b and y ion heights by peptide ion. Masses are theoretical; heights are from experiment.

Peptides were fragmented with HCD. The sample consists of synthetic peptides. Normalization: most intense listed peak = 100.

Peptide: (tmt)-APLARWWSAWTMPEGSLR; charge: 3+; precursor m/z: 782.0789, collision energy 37
175.119	100	y1
301.207	86	b1
329.680	13	y6++
369.745	35	b5++
432.257	88	y4
511.344	18	b3
582.381	17	b4
634.859	18	b9++
658.352	86	y6
727.898	23	b10++
778.422	85	b11++
789.392	34	y7
843.942	48	b12++
890.440	42	y8
956.990	23	b14++
1022.515	73	y17++
1076.519	34	y9
1085.559	14	b17++
1147.556	13	y10
1234.589	23	y11

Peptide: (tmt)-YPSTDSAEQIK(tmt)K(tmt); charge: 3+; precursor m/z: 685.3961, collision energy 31
367.270	2	y2++
376.276	9	y1
393.234	43	b1
423.812	3	y3++
487.842	12	y4++
552.363	3	y5++
587.882	3	y6++
631.398	32	y7++
678.366	1	b4
688.911	2	y8++
733.534	7	y2
739.435	3	y9++
782.951	4	y10++
793.393	15	b5
831.477	100	y11++
839.956	8	b11++
846.618	3	y3
880.425	2	b6
974.676	3	y4
1080.505	7	b8
1103.719	2	y5
1208.563	2	b9
1321.647	1	b10

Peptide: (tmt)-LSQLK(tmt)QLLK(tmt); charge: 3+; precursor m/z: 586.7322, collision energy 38
343.254	14	b1
376.276	100	y1
430.286	10	b2
489.360	39	y2
514.847	14	b5++
544.384	13	y5++
558.345	10	b3
578.876	17	b6++
600.926	13	y6++
602.444	17	y3
635.418	18	b7++
664.955	7	y7++
691.960	14	b8++
708.471	36	y8++
730.502	8	y4

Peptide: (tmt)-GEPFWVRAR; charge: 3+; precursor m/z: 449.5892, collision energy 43
175.119	26	y1
246.156	13	y2
251.166	2	y4++
287.192	19	b1
344.206	4	y5++
402.257	2	y3
416.234	100	b2
417.740	4	y6++
466.267	26	y7++
501.326	4	y4
513.287	20	b3
551.306	1	b7++
660.355	15	b4
687.405	5	y5
834.473	2	y6
846.435	2	b5
931.526	2	y7

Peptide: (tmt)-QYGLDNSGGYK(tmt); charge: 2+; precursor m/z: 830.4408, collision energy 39
358.229	100	b1
376.276	45	y1
521.292	28	b2
539.339	16	y2
578.314	33	b3
596.361	16	y3
653.382	25	y4
691.398	13	b4
740.414	19	y5
806.425	39	b5
854.457	36	y6
920.468	10	b6
969.484	12	y7
1007.500	5	b7
1064.521	3	b8
1082.568	4	y8
1121.542	6	b9
1139.589	12	y9
1284.606	3	b10
1302.653	11	y10

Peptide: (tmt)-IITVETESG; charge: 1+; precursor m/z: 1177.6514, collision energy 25
343.254	42	b1
393.162	1	y4
456.338	64	b2
522.204	2	y5
557.386	56	b3
621.273	1	y6
656.454	84	b4
722.320	2	y7
785.497	100	b5
835.404	4	y8
886.545	49	b6
1015.587	79	b7
1102.619	38	b8

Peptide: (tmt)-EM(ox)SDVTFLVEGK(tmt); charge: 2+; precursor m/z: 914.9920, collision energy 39
359.213	54	b1
376.276	39	y1
433.297	100	y2
506.248	4	b2
561.342	2	y8++
562.340	67	y3
661.408	45	y4
708.307	23	b4
774.492	26	y5
807.376	8	b5
908.423	8	b6
921.561	25	y6
1022.608	19	y7
1055.492	7	b7
1121.677	21	y8
1168.576	8	b8
1236.704	9	y9
1267.644	3	b9
1323.736	9	y10
1396.687	3	b10

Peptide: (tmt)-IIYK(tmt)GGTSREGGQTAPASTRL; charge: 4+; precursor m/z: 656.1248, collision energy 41
132.102	8	y1
288.203	12	y2
322.690	12	y6++
343.254	100	b1
389.251	10	y3
408.732	2	y8++
456.338	50	b2
476.283	15	y4
488.833	24	b4++
517.344	9	b5++
545.855	27	b6++
547.320	23	y5
559.994	8	b12+++
596.379	17	b7++
602.681	13	b13+++
619.402	15	b3
639.895	17	b8++
644.373	78	y6
660.042	22	b15+++
692.393	6	b16+++
715.410	25	y7
716.072	6	b17+++
722.720	15	y19+++
778.765	8	b19+++
816.457	18	y8
839.488	9	b12++
944.516	4	y9
954.041	6	b14++
1001.537	5	y10
1058.559	12	y11
1187.601	8	y12

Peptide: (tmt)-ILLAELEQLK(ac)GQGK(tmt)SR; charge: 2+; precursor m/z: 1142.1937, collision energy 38
175.119	10	y1
262.151	6	y2
343.254	100	b1
456.338	85	b2
569.422	61	b3
636.883	8	y9++
640.460	40	b4
676.430	11	y4
757.946	6	y11++
769.502	45	b5
804.489	5	y5
822.468	4	y12++
857.986	5	y13++
861.510	26	y6
882.586	18	b6
971.070	8	y15++
1011.629	25	b7
1031.616	14	y7
1055.138	4	b15++
1139.687	16	b8
1144.700	11	y8
1252.771	7	b9
1272.759	16	y9
1401.801	14	y10
1514.885	9	y11
1643.928	8	y12
1714.965	15	y13
1828.049	8	y14
1941.133	6	y15

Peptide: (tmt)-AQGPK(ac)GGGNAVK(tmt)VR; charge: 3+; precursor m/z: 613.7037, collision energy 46
175.119	81	y1
274.187	14	y2
301.207	100	b1
365.760	3	y4++
377.226	9	b5++
405.737	6	b6++
429.266	81	b2
434.248	5	b7++
486.287	84	b3
486.811	3	y7++
515.322	4	y8++
543.833	10	y9++
555.299	9	b10++
583.340	10	b4
628.885	12	y10++
631.445	9	y3
677.412	17	y11++
705.923	18	y12++
730.514	6	y4
753.446	21	b5
783.462	2	b12++
801.551	7	y5
810.467	8	b6
867.489	5	b7
915.594	4	y6
924.510	5	b8
972.615	6	y7
1029.637	14	y8
1038.553	7	b9
1086.658	43	y9
1109.590	7	b10
1208.658	4	b11
1256.764	10	y10
1353.816	5	y11
1410.838	10	y12

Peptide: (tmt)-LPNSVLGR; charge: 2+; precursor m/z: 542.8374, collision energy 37
175.119	20	y1
232.140	4	y2
343.254	54	b1
345.224	4	y3
371.714	3	y7++
444.293	2	y4
531.325	6	y5
554.350	6	b3
641.382	22	b4
645.368	5	y6
740.450	21	b5
742.421	100	y7
853.534	8	b6
910.556	7	b7